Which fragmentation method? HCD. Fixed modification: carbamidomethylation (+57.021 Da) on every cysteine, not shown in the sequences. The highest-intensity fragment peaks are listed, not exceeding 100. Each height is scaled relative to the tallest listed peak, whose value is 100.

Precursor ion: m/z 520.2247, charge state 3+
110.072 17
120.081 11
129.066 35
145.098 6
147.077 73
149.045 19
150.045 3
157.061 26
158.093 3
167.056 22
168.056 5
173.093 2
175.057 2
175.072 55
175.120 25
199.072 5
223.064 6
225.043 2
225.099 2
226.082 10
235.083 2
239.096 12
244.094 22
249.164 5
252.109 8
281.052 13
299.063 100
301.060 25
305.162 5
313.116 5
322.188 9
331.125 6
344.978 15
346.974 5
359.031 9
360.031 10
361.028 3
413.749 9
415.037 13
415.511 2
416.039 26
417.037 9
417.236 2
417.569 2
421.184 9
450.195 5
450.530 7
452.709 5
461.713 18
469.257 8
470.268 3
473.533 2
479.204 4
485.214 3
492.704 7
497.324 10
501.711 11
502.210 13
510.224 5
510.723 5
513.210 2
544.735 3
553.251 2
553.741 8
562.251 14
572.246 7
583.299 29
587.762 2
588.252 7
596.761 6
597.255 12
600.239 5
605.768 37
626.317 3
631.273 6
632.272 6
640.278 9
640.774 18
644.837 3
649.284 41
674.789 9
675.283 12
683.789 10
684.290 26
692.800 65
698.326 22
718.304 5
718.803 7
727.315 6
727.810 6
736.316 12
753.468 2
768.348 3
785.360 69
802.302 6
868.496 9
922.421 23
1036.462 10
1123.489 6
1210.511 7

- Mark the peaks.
  immonium H 110.072, immonium F 120.081, a2 147.077, b2-H2O 157.061, y1-NH3 158.093, b2 175.072, y1 175.120, internal-HS 225.099, b3-H2O 244.094, internal-NH 252.109, y2-NH3 305.162, y2 322.188, b4-H2O 331.125, y7-H2O++ 452.709, y7++ 461.713, y3 469.257, y8-NH3++ 510.224, y8-NH3++ isotope 510.723, y9-H2O++ 553.251, y9-NH3++ 553.741, y9++ 562.251, y4 583.299, y10-H2O++ 596.761, y10-NH3++ 597.255, y10++ 605.768, y11-H2O++ 640.278, y11-NH3++ 640.774, y11++ 649.284, y12-H2O++ 683.789, y12-NH3++ 684.290, y12++ 692.800, y5 698.326, y13-H2O++ 727.315, y13-NH3++ 727.810, y13++ 736.316, y6 785.360, y7 922.421, y8 1036.462, y9 1123.489

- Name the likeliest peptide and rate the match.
  SSSSSSNHSDNFFR
Confidence in the match: 99%

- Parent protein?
  Phosphatidylinositol-3,5-bisphosphate 3-phosphatase MTMR14 (MTMR14, Q8NCE2), residues 513 to 526.

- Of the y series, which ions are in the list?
  y1, y2, y3, y4, y5, y6, y7, y8, y9, y10, y11, y12 and y13.

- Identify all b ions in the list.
  b2.